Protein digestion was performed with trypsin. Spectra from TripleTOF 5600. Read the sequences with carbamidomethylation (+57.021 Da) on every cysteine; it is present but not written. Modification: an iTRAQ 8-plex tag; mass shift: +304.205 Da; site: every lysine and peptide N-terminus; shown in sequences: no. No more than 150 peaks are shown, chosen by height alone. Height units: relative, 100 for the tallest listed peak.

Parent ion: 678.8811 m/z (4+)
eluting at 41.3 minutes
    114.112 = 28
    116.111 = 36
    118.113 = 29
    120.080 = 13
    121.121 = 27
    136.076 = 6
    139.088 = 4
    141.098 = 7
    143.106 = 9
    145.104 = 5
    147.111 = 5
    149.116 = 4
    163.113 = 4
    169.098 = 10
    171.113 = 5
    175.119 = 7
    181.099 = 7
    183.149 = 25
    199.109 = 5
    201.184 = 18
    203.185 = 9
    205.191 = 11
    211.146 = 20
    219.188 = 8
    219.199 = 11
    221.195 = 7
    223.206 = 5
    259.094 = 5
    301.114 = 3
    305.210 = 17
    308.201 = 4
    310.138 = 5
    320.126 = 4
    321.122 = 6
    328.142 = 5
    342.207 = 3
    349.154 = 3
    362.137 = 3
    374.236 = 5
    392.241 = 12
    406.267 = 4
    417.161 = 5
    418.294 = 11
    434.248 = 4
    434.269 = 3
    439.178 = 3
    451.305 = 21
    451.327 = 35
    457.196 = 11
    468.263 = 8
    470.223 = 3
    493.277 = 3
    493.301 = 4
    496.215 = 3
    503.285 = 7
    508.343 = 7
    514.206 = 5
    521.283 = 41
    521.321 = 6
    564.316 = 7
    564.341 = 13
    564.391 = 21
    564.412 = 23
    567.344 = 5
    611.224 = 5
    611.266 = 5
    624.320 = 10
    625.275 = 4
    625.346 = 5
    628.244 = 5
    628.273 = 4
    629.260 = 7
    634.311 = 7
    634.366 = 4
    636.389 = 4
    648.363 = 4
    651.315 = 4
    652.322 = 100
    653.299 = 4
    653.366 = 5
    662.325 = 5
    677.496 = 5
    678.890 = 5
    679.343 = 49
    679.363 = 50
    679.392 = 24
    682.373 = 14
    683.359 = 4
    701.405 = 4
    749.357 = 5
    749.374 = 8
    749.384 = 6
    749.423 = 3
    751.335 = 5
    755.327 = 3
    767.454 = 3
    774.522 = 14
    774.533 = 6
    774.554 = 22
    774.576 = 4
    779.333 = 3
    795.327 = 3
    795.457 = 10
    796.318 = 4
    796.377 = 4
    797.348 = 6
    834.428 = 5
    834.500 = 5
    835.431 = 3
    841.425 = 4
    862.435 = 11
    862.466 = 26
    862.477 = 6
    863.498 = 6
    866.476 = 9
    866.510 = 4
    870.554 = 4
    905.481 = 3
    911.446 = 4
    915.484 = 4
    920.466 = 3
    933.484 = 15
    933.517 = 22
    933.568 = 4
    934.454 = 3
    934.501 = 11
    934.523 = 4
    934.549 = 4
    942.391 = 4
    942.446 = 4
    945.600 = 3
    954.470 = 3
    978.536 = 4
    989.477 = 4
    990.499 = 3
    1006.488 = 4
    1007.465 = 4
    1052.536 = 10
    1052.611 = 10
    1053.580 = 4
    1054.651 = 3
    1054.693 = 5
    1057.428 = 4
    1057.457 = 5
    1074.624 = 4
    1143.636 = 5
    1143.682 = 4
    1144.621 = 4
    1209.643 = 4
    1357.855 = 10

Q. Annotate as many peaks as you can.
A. 451.327 y1, 564.412 y2, 774.533 y4, 945.600 y6, 701.405 y10^2, 392.241 b1, 521.283 b2, 652.322 b3, 749.384 b4, 862.466 b5, 933.517 b6, 1143.636 b8, 503.285 b2-18, 634.311 b3-18, 915.484 b6-18, 493.301 a2, 301.114 int EGN, 417.161 int TEEG, 457.196 int PTEE, 114.112 reporter, 116.111 reporter, 118.113 reporter, 121.121 reporter

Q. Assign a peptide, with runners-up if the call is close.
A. SEMPLAPLPAPTEEGNPLLK
Confidence in the match: firm